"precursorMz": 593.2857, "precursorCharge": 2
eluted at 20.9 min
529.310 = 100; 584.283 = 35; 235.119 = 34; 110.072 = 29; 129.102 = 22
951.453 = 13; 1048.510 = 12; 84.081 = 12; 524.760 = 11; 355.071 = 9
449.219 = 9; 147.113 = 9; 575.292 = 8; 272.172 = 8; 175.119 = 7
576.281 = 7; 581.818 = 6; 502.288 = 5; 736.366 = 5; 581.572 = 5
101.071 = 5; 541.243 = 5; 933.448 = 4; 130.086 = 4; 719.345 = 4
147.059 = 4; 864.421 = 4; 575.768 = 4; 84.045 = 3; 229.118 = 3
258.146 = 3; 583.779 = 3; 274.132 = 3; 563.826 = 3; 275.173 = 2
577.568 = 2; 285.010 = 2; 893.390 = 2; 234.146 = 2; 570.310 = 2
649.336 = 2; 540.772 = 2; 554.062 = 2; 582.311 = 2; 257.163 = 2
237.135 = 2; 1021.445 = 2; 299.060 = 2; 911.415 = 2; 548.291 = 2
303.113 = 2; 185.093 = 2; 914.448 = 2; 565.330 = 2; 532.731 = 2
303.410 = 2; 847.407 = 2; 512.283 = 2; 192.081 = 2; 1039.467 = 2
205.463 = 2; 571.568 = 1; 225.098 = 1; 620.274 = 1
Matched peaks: 147.11 y1 +K, 275.17 y2 +Q, 449.22 y3 +C[Propionamide], 548.29 y4 +V, 649.34 y5 +T, 736.37 y6 +S, 864.42 y7 +Q, 951.45 y8 +S, 1048.51 y9 +P, 524.76 y9²⁺, 235.12 b2 +HP, 911.42 b8, 1039.47 b9 +Q, 129.10 y1-H2O, 130.09 y1-NH3, 257.16 y2-H2O, 258.15 y2-NH3, 847.41 y7-NH3, 933.45 y8-H2O, 620.27 b6-H2O, 719.35 b7-H2O, 893.39 b8-H2O, 1021.45 b9-H2O, 584.28 precursor-H2O²⁺, 185.09 int(PS), 303.11 int(C[Propionamide]Q), 84.05 immonium Q-NH3, 84.08 immonium K-NH3, 101.07 immonium Q, 110.07 immonium H
Proposed peptides:
1. HPSQSTVC[Propionamide]QK [90%]
Modifications: propionamide on C8 | Formula: C48H80N16O17S | Calculated monoisotopic mass: 1184.5608 Da | Intensity explained: 53% | Bond coverage: 9 of 9 | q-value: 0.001 | Organism: Homo sapiens | Order not shown by the fragments: none

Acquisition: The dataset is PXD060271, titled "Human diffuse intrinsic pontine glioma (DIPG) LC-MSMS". The sample analysed here came from Homo sapiens. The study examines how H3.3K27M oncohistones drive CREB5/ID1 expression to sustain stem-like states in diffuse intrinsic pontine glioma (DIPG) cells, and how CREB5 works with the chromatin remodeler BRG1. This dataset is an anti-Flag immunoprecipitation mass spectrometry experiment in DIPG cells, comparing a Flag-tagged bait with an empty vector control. Digestion was done with trypsin. Fragment spectra were generated by HCD and measured on Q Exactive HF.